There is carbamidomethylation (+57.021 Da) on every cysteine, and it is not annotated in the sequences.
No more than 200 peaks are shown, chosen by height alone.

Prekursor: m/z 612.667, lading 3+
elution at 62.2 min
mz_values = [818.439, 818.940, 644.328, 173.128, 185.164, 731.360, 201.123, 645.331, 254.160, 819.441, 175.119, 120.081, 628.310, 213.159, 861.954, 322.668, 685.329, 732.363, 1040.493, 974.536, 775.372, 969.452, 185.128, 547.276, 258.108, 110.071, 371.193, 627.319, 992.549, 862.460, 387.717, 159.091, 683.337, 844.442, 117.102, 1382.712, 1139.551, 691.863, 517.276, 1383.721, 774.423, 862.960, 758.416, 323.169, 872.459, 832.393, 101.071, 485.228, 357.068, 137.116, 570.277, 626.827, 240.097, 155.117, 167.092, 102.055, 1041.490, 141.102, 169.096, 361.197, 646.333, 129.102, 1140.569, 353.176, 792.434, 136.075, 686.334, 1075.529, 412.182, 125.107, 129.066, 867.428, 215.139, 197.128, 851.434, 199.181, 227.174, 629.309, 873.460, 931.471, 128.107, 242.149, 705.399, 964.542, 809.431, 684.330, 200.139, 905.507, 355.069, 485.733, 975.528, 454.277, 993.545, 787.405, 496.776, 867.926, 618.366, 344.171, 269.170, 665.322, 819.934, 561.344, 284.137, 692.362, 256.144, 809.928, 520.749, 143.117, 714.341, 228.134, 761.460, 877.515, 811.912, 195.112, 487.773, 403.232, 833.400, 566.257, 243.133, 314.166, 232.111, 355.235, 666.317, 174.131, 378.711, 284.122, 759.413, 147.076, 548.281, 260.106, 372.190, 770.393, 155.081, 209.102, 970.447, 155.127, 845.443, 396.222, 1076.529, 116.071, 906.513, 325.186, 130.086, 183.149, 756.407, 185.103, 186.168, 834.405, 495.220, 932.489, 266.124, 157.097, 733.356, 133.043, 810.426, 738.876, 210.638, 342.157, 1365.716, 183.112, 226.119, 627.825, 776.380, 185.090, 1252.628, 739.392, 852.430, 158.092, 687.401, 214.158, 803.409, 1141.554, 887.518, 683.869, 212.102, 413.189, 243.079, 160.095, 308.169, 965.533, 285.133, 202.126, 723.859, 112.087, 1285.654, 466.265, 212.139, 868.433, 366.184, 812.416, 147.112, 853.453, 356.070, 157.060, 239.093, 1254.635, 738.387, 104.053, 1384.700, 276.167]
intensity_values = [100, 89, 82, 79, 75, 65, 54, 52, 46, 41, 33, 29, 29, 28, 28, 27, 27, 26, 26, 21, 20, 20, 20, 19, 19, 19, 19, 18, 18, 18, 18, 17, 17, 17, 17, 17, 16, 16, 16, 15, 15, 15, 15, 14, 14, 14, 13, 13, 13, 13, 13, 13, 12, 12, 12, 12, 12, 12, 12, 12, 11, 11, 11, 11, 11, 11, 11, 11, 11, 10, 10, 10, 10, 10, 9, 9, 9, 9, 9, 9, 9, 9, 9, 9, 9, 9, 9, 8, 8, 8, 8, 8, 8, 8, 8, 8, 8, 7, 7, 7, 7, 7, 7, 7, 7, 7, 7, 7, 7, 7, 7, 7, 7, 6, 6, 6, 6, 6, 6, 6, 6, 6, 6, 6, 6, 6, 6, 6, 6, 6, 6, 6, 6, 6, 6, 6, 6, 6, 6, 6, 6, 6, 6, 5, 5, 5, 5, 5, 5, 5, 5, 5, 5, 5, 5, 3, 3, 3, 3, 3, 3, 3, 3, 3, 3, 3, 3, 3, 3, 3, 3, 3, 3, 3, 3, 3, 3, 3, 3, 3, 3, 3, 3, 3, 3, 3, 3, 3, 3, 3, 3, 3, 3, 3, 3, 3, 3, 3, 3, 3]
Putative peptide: LSPRPPLGSSLSPWWR
Reliability: near certain, 99%
Modified residues: none
Formula: C86H130N24O21
Monoisotopic mass: 1834.9842 Da
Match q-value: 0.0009
Species: Homo sapiens
Cleavage: one end was not made by the enzyme
Fragment annotation: {"112.087": "immonium R-NH3", "157.097": "internal-SP-CO", "158.092": "y1-NH3", "159.091": "immonium W", "160.095": "immonium W isotope", "173.128": "a2", "174.131": "a2 isotope", "175.119": "y1", "183.112": "b2-H2O", "185.090": "internal-SP", "195.112": "internal-PP", "201.123": "b2", "202.126": "b2 isotope", "254.160": "internal-PR", "256.144": "internal-PW-CO", "276.167": "b5++", "284.137": "internal-PW", "322.668": "y4++", "323.169": "y4++ isotope", "344.171": "y2-NH3", "361.197": "y2", "366.184": "y5++", "454.277": "b4", "487.773": "b10-H2O++", "496.776": "b10++", "547.276": "y3", "548.281": "y3 isotope", "618.366": "internal-PRPPLG", "644.328": "y4", "645.331": "y4 isotope", "646.333": "y4 2nd isotope", "691.863": "y12++", "692.362": "y12++ isotope", "731.360": "y5", "732.363": "y5 isotope", "761.460": "b7", "809.431": "y14-H2O++", "809.928": "y14-H2O++ isotope", "810.426": "y14-H2O++ 2nd isotope", "818.439": "y14++", "818.940": "y14++ isotope", "819.441": "y14++ 2nd isotope", "844.442": "y6", "845.443": "y6 isotope", "861.954": "y15++", "862.460": "y15++ isotope", "862.960": "y15++ 2nd isotope", "931.471": "y7", "974.536": "b10-H2O", "992.549": "b10", "993.545": "b10 isotope", "1075.529": "y9", "1076.529": "y9 isotope", "1285.654": "y11", "1382.712": "y12", "1383.721": "y12 isotope"}

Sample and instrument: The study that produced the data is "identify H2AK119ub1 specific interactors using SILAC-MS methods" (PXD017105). Derived from Homo sapiens. The sample: strain: HEK293T; material: nuclear extract pull-down; extract: mononucleosome pull-down, in-gel digest; bait: H2AK119ub1 mononucleosome and unmodified H2A mononucleosome mixed. The proteins were cleaved with trypsin. Measured on Q Exactive (HCD).